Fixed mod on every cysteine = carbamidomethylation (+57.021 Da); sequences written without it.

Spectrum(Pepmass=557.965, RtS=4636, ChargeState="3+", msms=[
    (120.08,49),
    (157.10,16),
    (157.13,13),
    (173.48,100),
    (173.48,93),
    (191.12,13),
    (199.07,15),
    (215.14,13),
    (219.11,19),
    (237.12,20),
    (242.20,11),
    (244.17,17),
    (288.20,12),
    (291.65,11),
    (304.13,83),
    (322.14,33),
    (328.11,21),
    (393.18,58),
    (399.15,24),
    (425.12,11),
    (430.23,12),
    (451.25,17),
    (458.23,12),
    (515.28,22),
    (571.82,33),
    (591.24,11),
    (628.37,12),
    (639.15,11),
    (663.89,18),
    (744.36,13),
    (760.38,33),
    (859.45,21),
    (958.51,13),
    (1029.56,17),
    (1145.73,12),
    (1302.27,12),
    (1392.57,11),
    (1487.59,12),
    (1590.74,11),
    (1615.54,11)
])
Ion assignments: 199.07 is b2-H2O, 244.17 is y2, 328.11 is b3-H2O, 399.15 is b4-H2O, 430.23 is y8++, 515.28 is y10++, 571.82 is y11++, 628.37 is y12++, 663.89 is y13++, 760.38 is y7, 859.45 is y8, 958.51 is y9, 1029.56 is y10
Possible identities:
1. ESEAIIAVVDSADKPK (confident)
Theoretical neutral mass: 1670.8727 Da
Intensity explained: 27%
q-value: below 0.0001
Protein: Era-type G domain-containing protein (CHLRE_02g141706v5, A0A2K3E4B6)
Protein positions: 238-253
Order not fixed by the main ion series: E1-E3, D10-K14, P15-K16

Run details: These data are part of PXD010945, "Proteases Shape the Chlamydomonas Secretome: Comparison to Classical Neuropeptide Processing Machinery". The sample analysed here came from Chlamydomonas reinhardtii. Sample conditions: material: soluble secretome of mating gametes; extract: SDS-PAGE gel slice, tryptic digest. Peptides were generated by digestion with trypsin. MS/MS on Orbitrap Fusion, fragmentation by HCD.